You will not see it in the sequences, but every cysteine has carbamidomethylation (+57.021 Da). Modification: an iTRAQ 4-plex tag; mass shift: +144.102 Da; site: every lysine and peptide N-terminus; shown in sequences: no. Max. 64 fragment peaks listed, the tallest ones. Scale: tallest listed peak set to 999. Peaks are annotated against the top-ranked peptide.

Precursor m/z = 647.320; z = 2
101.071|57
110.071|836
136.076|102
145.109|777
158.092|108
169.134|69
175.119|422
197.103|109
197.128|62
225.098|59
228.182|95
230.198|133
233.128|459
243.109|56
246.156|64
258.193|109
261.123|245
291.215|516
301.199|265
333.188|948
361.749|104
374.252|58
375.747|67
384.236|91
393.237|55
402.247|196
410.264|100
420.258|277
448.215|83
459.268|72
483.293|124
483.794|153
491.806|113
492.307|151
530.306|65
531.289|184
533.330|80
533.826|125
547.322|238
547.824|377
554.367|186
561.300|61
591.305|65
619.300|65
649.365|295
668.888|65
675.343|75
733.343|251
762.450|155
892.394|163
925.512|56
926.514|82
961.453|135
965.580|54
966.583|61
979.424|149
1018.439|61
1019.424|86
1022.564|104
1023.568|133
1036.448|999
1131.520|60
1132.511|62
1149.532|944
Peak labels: 145.109: whole tag, 158.092: y1-NH3, 175.119: y1, 230.198: a1, 246.156: y2, 258.193: b1, 333.188: y3, 374.252: a3, 384.236: b3-H2O, 402.247: b3, 448.215: y4, 459.268: b4, 561.300: y5, 591.305: a5, 619.300: b5, 675.343: y6, 733.343: b6, 892.394: y8, 961.453: b8, 979.424: y9, 1018.439: y10-H2O, 1019.424: y10-NH3, 1036.448: y10
Top candidate: IGSGCNLDSAR - near certain, 99%
Theoretical neutral mass: 1292.6265 Da; Share of listed intensity explained: 41%; Backbone bonds with an ion: 10 of 10; Measured neutral mass: 1292.625 Da

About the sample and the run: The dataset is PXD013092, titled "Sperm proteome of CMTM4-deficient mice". The sample was prepared from Mus musculus. Sample conditions: material: sperm; itraq mix: Cmtm4 knockout and wild type. The digest was prepared with trypsin. Mass spectrometer used: Q Exactive.